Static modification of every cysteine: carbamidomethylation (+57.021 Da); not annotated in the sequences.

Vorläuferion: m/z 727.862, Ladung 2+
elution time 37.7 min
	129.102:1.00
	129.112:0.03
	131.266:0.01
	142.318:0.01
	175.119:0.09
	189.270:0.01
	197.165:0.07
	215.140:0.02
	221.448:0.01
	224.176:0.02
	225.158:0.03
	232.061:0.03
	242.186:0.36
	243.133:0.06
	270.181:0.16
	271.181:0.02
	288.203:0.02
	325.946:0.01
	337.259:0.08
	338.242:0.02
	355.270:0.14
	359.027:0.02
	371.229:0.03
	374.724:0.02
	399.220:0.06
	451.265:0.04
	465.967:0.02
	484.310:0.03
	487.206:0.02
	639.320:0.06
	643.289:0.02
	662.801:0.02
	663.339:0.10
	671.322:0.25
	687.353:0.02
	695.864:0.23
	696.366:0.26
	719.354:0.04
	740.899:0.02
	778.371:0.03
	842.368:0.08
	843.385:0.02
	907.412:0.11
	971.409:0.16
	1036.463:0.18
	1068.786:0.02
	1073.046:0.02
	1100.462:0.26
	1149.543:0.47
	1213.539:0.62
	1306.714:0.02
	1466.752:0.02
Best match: LKLEEDM(ox)EYLR (confidence 99%)
PTMs: oxidation on M7
Molecular formula: C63H103N15O22S
Monoisotopic mass: 1453.7123 Da
Explained intensity: 69%
Protein match: E3 ubiquitin-protein ligase TRIM17 (TRIM17, Q9Y577)
Protein positions: 144-154
Organism: Homo sapiens
Neutral mass: 1453.709 Da
What each peak is: 1213.539: y9+; 1149.543: y9-CH4SO+; 242.186: b2+; 696.366: parent-CH4SO++ 13C; 1100.462: y8+; 671.322: y10++; 695.864: parent-CH4SO++; 1036.463: y8-CH4SO+; 971.409: y7+; 355.270: b3+; 907.412: y7-CH4SO+; 175.119: y1+; 337.259: b3-H2O+; 842.368: y6+; 639.320: y10-CH4SO++; 243.133: int. LE; 451.265: y3+; 719.354: parent-NH3++; 129.112: Imm-R; 484.310: b4+; 371.229: int. KLE; 778.371: y6-CH4SO+; 225.158: b2-NH3+; 487.206: int. LEED; 662.801: y10-NH3++; 288.203: y2+; 271.181: y2-NH3+; 215.140: int. LE-CO; 338.242: b3-NH3+; 224.176: b2-H2O+

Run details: The sample originates from Homo sapiens. Enzymatic digestion was performed using trypsin. Fragmentation | HCD.